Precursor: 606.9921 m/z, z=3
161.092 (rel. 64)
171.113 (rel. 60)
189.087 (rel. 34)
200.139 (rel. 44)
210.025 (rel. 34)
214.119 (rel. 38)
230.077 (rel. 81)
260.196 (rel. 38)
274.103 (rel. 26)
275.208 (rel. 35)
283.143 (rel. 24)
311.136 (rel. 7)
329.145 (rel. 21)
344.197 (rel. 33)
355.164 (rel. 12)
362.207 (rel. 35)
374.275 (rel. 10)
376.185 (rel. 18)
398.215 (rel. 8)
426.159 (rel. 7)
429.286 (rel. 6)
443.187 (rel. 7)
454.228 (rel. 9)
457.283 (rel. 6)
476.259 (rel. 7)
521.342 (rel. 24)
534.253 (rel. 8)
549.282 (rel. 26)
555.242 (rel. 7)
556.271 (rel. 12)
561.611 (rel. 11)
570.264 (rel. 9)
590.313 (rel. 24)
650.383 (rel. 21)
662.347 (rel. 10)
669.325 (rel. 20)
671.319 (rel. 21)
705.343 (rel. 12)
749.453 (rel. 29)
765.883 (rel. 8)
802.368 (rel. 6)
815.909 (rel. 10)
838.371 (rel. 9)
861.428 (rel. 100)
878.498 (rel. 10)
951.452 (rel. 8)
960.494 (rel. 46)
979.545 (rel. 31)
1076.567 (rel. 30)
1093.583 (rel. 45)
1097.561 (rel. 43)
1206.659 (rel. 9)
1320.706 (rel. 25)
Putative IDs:
- GLDNVNINTEVEFVKK | 99%
Modifications: none; Chemical formula: C80H131N21O27; Precursor mass error: +1.2 ppm; Intensity explained: 29%; Bond coverage: 11 of 15; Observed mass: 1817.954 Da; Residues the ladder does not order: G1-L2, D3-V5
Identified fragments: 171.113: b2; 275.208: y2; 329.145: internal DNV; 374.275: y3; 376.185: internal VEF; 443.187: internal DNVN; 521.342: y4; 650.383: y5; 749.453: y6; 878.498: y7; 979.545: y8; 1076.567: y9-NH3; 1093.583: y9; 1206.659: y10; 1320.706: y11

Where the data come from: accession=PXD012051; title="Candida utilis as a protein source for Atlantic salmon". Organism: Salmo salar. Conditions of this sample: material: blood plasma. Digest: trypsin. What were the spectra measured on? Q Exactive.